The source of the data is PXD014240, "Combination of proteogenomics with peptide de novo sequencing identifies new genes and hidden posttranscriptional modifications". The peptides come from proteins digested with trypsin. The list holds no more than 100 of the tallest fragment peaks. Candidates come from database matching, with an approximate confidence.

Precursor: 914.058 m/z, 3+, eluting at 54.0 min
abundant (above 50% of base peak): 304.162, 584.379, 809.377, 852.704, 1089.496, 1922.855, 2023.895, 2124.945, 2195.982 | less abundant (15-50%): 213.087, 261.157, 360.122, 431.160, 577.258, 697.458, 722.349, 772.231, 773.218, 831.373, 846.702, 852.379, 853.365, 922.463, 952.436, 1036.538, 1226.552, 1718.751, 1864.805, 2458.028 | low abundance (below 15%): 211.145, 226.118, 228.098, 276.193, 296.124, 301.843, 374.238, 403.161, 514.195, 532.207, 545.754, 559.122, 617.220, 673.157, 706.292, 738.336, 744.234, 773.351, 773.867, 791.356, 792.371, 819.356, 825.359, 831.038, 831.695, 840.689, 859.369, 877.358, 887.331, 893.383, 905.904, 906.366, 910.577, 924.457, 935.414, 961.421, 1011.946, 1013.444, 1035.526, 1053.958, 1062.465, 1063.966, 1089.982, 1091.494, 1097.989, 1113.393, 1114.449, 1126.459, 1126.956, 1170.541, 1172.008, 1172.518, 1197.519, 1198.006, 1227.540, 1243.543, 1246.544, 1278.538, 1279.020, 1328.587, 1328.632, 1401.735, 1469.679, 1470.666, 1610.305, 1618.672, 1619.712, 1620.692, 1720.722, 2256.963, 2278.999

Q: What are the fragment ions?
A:
304.162: y2
577.258: y5
706.292: y6
853.365: y7
952.436: y8
1089.496: y9
1226.552: y10
773.351: y13^2
859.369: y15^2
1864.805: y16
961.421: y17^2
1011.946: y18^2
1062.465: y19^2
1097.989: y20^2
617.220: b6
935.414: y8-17
1053.958: y19-17^2
360.122: internal-PDM(+15.99)
431.160: internal-PDM(+15.99)A
532.207: internal-PDM(+15.99)AT

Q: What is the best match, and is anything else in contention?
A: GEPDM(+15.99)ATTGFGDAFTHHVFETGDER (0.99)

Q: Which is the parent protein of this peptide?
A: Uncharacterized protein (SMACR_04591, A0A8S9A4V3), residues 110 to 134.

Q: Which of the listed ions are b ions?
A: b6.

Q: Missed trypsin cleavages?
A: It has none.